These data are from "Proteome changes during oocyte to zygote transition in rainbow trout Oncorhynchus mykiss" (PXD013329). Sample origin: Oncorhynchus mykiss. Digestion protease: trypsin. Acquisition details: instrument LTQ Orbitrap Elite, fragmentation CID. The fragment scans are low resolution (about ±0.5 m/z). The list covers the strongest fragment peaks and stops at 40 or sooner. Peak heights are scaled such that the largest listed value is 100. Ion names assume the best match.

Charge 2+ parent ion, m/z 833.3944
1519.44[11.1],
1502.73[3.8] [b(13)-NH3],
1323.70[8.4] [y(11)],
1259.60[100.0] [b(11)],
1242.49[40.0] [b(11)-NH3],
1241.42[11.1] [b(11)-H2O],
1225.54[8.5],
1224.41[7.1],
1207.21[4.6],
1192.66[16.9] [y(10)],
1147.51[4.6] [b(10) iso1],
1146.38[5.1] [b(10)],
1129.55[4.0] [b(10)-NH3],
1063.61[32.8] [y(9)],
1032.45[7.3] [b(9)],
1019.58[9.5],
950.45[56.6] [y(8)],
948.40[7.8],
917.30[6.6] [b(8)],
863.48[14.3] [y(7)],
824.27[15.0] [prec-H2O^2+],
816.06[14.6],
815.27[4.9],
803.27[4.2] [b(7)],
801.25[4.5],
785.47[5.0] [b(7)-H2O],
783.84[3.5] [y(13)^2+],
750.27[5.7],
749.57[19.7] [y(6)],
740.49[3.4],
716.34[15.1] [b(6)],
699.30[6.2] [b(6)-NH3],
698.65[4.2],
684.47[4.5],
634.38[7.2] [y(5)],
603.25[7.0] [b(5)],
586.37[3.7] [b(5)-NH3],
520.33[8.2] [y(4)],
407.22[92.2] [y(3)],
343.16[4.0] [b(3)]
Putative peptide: VNEMEISNDNLPYK
Assignment confidence: near certain, 99%
Modified residues: none | Formula: C71H112N18O26S | Precursor error: +1.6 ppm | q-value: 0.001 | Precursor neutral mass: 1664.774 Da